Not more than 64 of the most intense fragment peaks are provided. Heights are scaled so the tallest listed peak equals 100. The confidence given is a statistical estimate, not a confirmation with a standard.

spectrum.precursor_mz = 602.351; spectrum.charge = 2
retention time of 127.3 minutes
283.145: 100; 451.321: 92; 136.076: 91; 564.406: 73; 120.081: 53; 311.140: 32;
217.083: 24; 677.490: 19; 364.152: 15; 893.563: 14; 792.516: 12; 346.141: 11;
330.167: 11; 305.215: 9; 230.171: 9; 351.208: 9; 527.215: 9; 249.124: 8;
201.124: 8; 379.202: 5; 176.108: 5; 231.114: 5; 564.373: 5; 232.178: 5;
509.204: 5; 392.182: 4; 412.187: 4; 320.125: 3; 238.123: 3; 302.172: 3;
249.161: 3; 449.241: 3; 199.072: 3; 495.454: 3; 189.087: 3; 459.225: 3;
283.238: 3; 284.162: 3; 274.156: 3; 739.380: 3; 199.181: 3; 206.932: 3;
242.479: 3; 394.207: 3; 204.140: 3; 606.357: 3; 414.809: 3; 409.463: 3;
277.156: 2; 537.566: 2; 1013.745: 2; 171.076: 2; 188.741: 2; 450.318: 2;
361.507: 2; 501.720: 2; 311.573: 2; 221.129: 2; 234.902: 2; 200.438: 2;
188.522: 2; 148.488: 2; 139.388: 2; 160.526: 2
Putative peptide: YFTDIIK(tmtpro) - 0.95
Formula: C52[13C]7H91N9[15N]2O15 | Theoretical neutral mass: 1202.6872 Da | Backbone bonds with an ion: 5 of 6 | Neutral mass: 1202.687 Da | Residues the ladder does not order: Y1-F2
Peak assignments:
immonium F 120.081
immonium Y 136.076
internal TD-CO 189.087
internal TD-H2O 199.072
internal TD 217.083
internal FT-CO 221.129
internal FT-H2O 231.114
internal FT 249.124
a2 283.145
cleaved tag 305.215
b2 311.140
internal TDI 330.167
internal FTD-H2O 346.141
internal FTD 364.152
b3 412.187
y1 451.321
b4-H2O 509.204
b4 527.215
y2 564.406
y3 677.490
y4 792.516
y5 893.563

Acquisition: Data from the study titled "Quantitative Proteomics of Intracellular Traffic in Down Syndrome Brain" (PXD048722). In terms of species, the sample is from Mus musculus. The study asks whether chronic fluoxetine treatment in young adulthood changes the synaptic proteome of the cerebral cortex in the Ts65Dn Down syndrome mouse model compared with euploid littermates. Male trisomic and euploid mice received fluoxetine or water from 28 to 88 days of age (4 per group), and synaptic fractions were compared by multiplexed quantitative proteomics. Sample details: strain: Ts65Dn x B6C3F1 offspring; material: cerebral cortex synaptic fraction; extract: Triton-insoluble synaptic fraction. The proteins underwent trypsin digestion. The spectra were recorded on Orbitrap Fusion.